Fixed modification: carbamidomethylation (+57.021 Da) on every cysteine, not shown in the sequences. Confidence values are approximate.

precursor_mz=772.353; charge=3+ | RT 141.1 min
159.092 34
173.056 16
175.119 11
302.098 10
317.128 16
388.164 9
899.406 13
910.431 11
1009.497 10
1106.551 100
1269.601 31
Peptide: CGVALDPWM[+15.9949]YPVNEELYSR
Estimated probability: 90%
Other contenders: none found
Backbone bonds with an ion: 8 of 18
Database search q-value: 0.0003
Precursor neutral mass: 2314.037 Da
Order taken from the database: C1-V3, L5-W8, N13-S18
Identified fragments: immonium W at 159.092, y1 at 175.119, b3 at 317.128, b4 at 388.164, b8 at 899.406, y7 at 910.431, y8 at 1009.497, y9 at 1106.551, y10 at 1269.601

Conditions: Protease for the digest: trypsin. MS/MS acquired on Q Exactive Plus.